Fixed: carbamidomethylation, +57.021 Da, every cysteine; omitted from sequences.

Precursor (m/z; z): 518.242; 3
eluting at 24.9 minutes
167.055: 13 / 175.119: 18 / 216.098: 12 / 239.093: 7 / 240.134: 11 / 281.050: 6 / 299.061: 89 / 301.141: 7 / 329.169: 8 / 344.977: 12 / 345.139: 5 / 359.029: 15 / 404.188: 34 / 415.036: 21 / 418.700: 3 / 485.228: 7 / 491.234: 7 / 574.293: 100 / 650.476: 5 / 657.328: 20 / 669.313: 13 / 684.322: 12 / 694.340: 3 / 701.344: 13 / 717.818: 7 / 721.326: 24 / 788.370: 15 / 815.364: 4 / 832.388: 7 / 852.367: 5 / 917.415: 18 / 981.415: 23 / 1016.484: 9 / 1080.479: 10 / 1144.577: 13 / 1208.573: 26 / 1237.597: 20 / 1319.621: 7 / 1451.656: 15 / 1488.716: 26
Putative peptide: TNEKVEMM[+15.9949]GLNDR
Estimated probability: 99%
Runners-up: none found
Mods: oxidation on M8
Elemental formula: C61H105N19O24S2
Backbone bonds with an ion: 10 of 12
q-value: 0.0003
Residues the ladder does not order: G9-L10, N11-D12
Peak identities:
y_5: 574.293
y_3: 404.188
y_10: 1208.573
y_6: 721.326
y_8: 981.415
y_6-64: 657.328
y_1: 175.119
y_8-64: 917.415
y_7-64: 788.370
y_12: 1451.656
y_11^2+: 669.313
b_6: 701.344
y_10-64: 1144.577
b_6-17: 684.322
b_2: 216.098
y_9: 1080.479
y_9-64: 1016.484
b_7: 832.388
y_11-18: 1319.621
y_12-17^2+: 717.818
b_3: 345.139
y_7: 852.367
b_7-17: 815.364

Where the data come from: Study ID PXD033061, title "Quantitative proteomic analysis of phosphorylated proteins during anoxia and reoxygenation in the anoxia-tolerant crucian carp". The sample was obtained from Carassius carassius. The sample: material: brain; extract: phosphopeptides (TiO2 enrichment). enzyme=trypsin. The measurements were made on Q Exactive.